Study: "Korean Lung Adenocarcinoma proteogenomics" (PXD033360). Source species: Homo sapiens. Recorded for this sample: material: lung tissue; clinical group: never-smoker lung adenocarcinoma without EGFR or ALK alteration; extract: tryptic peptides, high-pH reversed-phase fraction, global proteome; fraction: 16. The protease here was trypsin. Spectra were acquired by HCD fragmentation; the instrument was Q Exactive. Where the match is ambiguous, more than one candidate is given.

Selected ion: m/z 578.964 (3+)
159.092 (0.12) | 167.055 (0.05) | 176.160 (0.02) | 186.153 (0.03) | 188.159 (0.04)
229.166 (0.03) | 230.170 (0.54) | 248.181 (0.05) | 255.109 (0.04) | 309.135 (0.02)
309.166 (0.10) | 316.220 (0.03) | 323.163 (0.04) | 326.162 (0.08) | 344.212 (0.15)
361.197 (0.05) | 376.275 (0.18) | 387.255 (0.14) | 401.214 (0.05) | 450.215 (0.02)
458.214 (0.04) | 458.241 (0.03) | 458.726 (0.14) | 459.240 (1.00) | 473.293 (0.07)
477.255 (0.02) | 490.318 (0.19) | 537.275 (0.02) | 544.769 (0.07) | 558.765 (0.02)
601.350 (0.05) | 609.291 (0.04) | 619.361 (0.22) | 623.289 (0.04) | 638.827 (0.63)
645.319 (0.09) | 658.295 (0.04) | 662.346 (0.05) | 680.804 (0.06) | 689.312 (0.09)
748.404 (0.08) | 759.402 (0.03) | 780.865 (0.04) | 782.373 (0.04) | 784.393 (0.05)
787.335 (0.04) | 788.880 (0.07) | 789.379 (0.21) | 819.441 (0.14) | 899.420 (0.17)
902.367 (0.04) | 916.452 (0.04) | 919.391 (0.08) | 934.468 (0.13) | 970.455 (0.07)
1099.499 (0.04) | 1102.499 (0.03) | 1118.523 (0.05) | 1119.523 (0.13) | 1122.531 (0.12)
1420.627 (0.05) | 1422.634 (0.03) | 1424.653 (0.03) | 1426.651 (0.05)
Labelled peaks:
y1: 376.275
y2: 490.318
y3: 619.361
y4: 748.404
y5: 819.441
y6: 934.468
y8^2+: 638.827
b1: 344.212
b2: 459.240
b3: 645.319
b4^2+: 401.214
b5: 916.452
b5^2+: 458.726
b7^2+: 558.765
b8^2+: 623.289
y2-NH3: 473.293
y3-H2O: 601.350
y7-NH3^2+: 537.275
b4-NH3: 784.393
b5-NH3: 899.420
b5-NH3^2+: 450.215
b6-NH3: 970.455
b7-NH3: 1099.499
a1: 316.220
internal DWR: 458.214
immonium W: 159.092
intact tag: 230.170
Putative IDs:
* [TMT6plex]-NDWRDAEENK[TMT6plex] (99%)
Mods: a TMT 6/10/11-plex tag on the N-terminus and a TMT 6/10/11-plex tag on K10
Formula: C68[13C]8H117N19[15N]2O25
Calculated monoisotopic mass: 1733.8739 Da
Share of listed intensity explained: 67%
Cleavages seen: 9 of 9
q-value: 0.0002
Organism: Homo sapiens
Precursor neutral mass: 1733.870 Da
Stretches of unproven order: none